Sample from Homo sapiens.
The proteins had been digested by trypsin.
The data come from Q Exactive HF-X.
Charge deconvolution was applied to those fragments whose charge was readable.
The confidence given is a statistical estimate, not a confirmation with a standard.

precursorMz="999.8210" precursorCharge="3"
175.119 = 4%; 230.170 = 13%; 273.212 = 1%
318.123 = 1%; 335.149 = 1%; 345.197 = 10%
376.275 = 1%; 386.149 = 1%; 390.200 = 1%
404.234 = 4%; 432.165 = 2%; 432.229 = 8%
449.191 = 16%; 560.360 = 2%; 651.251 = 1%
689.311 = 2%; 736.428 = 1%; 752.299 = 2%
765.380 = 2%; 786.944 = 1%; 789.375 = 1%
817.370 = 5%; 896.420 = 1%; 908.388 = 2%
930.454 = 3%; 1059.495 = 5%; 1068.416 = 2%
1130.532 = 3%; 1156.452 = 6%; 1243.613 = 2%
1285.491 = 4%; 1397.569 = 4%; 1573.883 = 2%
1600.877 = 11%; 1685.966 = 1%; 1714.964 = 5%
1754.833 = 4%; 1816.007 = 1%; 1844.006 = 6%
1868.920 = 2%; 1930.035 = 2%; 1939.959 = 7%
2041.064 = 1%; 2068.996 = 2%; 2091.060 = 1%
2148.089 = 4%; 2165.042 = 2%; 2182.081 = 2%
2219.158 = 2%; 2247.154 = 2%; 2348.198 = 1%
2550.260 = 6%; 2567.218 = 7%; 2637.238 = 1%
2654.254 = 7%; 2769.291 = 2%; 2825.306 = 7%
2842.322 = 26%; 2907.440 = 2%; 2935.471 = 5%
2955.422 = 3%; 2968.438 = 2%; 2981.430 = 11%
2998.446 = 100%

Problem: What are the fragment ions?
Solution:
- y1, 175.119
- whole tag, 230.170
- y2-NH3, 318.123
- y2, 335.149
- b1, 345.197
- int PC(+57.02)Q, 386.149
- a2, 404.234
- y3-NH3, 432.165
- b2, 432.229
- y3, 449.191
- y5, 651.251
- b4, 689.311
- y6, 752.299
- a5, 789.375
- b5, 817.370
- y8, 908.388
- b6, 930.454
- b7, 1059.495
- y9, 1068.416
- b8, 1130.532
- b9, 1243.613
- y12, 1397.569
- b10, 1600.877
- y13, 1754.833
- b13, 1930.035

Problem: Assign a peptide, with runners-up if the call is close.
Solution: (+229.16)-DSPC(+57.02)QLEALK(+229.16)LESC(+57.02)GVTSDNC(+57.02)R (99%)

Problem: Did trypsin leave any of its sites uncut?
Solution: The peptide has 1, after K10.

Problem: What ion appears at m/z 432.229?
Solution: That's b2 at m/z 432.229, in other words the first 2 residues (DS), charge 1+.

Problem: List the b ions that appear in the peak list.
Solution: b1, b2, b4, b5, b6, b7, b8, b9, b10 and b13.

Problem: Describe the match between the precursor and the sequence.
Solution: The computed m/z is 999.8209; the error is therefore +0.1 ppm.